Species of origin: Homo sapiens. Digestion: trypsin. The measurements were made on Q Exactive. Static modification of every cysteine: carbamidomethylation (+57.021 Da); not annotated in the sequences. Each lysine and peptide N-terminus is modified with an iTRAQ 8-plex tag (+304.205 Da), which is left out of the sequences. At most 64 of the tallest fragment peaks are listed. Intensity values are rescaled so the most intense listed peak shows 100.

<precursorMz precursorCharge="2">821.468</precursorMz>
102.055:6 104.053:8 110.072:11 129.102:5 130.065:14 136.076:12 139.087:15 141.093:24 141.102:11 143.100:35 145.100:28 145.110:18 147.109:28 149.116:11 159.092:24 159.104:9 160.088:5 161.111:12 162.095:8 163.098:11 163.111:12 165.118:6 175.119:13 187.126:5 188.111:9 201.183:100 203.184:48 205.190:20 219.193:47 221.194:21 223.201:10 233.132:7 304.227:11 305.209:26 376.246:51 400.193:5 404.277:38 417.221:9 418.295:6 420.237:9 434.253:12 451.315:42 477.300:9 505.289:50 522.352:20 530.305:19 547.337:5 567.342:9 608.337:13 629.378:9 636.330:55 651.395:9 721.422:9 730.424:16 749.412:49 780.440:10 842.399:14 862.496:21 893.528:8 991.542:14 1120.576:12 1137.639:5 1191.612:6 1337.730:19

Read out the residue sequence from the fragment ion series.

For the precursor at m/z 821.468 in charge state 2+, the neutral mass is 1640.921 Da.

y-ion ladder, read starting at the C-terminus, from H2O plus a proton (19.018):
y1 451.315: +432.297 = K(+304.21)
y2 522.352: +71.037 = A
y3 651.395: +129.043 = E
y4 780.440: +129.045 = E
y5 893.528: +113.088 = L/I
y7 1137.639: +244.111 = a gap (could be F + P, or L/I + M, in either order)
Step from the last y ion to MH+: 504.29 = a gap (could be A + E, after taking off the terminal +304.21, in either order)

b ladder from the N-terminus, baseline proton = 1.007:
b1 376.246: +375.239 = A with the terminal +304.21
b2 505.289: +129.043 = E
b3 636.330: +131.041 = M
b4 749.412: +113.082 = L/I
b5 862.496: +113.084 = L/I
b6 991.542: +129.046 = E
b7 1120.576: +129.034 = E
b8 1191.612: +71.036 = A
MH+ less water exceeds the last b ion by 432.31, corresponding to K(+304.21)

Calculated mass 1640.927 Da; matched peptide AEMLLEEAK. The masses do not tell L from I, so that choice is not read from the ladders.

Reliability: 99%
Peaks accounted for:
* 102.055 = imm. E
* 104.053 = imm. M
* 305.209 = cleaved tag
* 376.246 = b1
* 451.315 = y1
* 477.300 = a2
* 505.289 = b2
* 522.352 = y2
* 608.337 = a3
* 636.330 = b3
* 651.395 = y3
* 721.422 = a4
* 749.412 = b4
* 780.440 = y4
* 862.496 = b5
* 893.528 = y5
* 991.542 = b6
* 1120.576 = b7
* 1137.639 = y7
* 1191.612 = b8